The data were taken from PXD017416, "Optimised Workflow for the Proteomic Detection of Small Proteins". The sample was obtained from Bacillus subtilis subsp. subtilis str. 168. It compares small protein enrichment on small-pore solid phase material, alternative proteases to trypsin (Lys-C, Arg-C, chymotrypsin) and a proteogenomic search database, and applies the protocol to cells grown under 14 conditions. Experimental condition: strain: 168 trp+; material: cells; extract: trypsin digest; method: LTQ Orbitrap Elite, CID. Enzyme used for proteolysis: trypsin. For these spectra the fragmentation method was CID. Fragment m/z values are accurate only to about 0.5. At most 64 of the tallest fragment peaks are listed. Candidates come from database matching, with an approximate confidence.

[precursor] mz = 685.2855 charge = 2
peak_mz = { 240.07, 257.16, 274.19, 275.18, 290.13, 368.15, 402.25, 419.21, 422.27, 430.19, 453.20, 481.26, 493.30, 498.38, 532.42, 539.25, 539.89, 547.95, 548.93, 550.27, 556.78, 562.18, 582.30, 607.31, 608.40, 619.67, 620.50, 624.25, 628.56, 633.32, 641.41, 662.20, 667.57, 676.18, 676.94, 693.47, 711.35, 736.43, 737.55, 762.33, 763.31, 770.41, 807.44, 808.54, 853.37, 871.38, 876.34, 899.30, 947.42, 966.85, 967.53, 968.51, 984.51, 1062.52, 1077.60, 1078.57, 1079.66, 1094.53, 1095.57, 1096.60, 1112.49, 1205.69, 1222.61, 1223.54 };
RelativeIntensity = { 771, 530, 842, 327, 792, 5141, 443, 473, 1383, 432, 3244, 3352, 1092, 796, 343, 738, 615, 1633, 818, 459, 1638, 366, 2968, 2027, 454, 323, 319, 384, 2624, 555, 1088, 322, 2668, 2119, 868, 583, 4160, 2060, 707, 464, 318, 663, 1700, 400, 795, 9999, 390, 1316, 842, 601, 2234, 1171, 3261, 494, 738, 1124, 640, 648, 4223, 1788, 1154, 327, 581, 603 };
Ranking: {"EQQLC(cam)EEYDR": "near certain, 99%"}
PTMs: carbamidomethylation on C5; Formula: C55H84N16O23S; Theoretical neutral mass: 1368.5616 Da; Share of listed intensity explained: 53%; Cleavages seen: 7 of 9; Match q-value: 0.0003; Protein: General stress protein 14 (ywrO, P80871); Precursor neutral mass: 1368.556 Da; Residues the ladder does not order: E1-Q2, D9-R10
What each peak is:
  240.07 b2-H2O
  290.13 y2
  368.15 b3-H2O
  453.20 y3
  481.26 b4-H2O
  547.95 y8-H2O++
  556.78 y8++
  582.30 y4
  641.41 b5-H2O
  676.18 precursor-H2O++
  693.47 y5-H2O
  711.35 y5
  770.41 b6-H2O
  853.37 y6-H2O
  871.38 y6
  984.51 y7
  1062.52 b8-H2O
  1094.53 y8-H2O
  1112.49 y8
  1222.61 y9-H2O
  1223.54 y9-NH3